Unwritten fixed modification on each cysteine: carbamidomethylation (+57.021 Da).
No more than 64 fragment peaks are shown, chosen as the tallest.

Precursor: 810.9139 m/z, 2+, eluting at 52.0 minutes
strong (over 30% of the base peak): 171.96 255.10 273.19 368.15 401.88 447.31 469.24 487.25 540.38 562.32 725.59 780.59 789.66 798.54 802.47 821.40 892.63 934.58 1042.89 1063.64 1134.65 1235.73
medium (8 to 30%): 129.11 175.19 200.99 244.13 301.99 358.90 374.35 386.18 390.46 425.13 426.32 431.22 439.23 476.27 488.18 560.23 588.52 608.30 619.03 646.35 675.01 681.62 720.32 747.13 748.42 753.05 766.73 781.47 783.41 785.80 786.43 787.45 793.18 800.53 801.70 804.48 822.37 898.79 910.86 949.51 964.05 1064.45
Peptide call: [Carbamyl]-QTLTAEITSADGSKR
Probability: 90%
PTMs: carbamylation on the N-terminus
Chemical formula: C65H113N21O27
Mass error: +1.1 ppm
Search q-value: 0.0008
Precursor neutral mass: 1619.813 Da
Stretches of unproven order: S9-A10, G12-K14
Peak assignments: 175.19 y1+, 255.10 b2-H2O+, 273.19 b2+, 368.15 b3-H2O+, 386.18 b3+, 447.31 y4+, 469.24 b4-H2O+, 487.25 b4+, 488.18 b4+ isotope, 540.38 b5-H2O+, 562.32 y5+, 675.01 y13++, 720.32 y7+, 725.59 y14++, 783.41 b7-NH3+, 800.53 b7+, 804.48 y8-NH3+, 821.40 y8+, 822.37 y8+ isotope, 934.58 y9+, 1063.64 y10+, 1064.45 y10+ isotope, 1134.65 y11+, 1235.73 y12+

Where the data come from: Sample: Methylorubrum extorquens PA1. Experimental condition: strain: PA1; material: bacterial cells; setting: in planta (Arabidopsis thaliana phyllosphere). The protein sample was treated with trypsin for digestion. Recorded with HCD fragmentation (instrument: Orbitrap Fusion). Fragment m/z values are accurate only to about 0.5.